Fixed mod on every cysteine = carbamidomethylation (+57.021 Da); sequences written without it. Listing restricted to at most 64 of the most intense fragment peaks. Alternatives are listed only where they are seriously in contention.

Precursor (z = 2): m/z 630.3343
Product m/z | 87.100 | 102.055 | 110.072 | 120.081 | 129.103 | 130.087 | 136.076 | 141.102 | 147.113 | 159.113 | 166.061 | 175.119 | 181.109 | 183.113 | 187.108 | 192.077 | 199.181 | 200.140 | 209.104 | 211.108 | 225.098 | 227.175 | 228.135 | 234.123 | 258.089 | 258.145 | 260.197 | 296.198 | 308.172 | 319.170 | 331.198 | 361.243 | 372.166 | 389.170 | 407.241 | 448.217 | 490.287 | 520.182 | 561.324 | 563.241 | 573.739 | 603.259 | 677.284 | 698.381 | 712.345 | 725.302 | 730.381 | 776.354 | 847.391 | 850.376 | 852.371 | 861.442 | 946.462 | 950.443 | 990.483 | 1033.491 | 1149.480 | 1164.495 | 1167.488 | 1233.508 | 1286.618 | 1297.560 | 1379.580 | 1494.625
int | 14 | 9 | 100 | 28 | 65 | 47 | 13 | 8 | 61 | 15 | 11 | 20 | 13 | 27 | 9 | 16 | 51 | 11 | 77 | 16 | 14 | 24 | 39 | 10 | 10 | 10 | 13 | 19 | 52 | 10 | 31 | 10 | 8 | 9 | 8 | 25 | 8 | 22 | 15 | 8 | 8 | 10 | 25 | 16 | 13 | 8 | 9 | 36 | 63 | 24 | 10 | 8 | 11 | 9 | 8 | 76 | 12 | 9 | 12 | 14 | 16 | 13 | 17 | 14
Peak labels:
- 175.119: y1 +R
- 319.170: y3 +GS
- 448.217: y4 +E
- 563.241: y5 +D
- 677.284: y6 +N
- 776.354: y7 +V
- 847.391: y8 +A
- 946.462: y9 +V
- 1033.491: y10 +S
- 227.175: b2 +IL
- 296.198: b3-H2O
- 199.181: a2
- 258.145: internal SVA
- 102.055: imm. E
Potential peptides:
1) ILSVAVNDEGSR (prob. 0.99)
Modified residues: none; Chemical formula: C52H90N16O20; Calculated mass: 1258.6517 Da; Cleavages seen: 9 of 11; Order not fixed by the main ion series: G10-S11

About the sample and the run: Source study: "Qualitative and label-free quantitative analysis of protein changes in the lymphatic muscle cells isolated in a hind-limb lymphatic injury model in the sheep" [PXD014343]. Species sampled: Ovis aries. Experimental condition: material: primary lymphatic muscle cells (cultured); medium: DMEM high glucose with 10% fetal bovine serum; pooling: cells pooled from three sheep by leg of origin. Proteolysis: trypsin. Acquired on Q Exactive.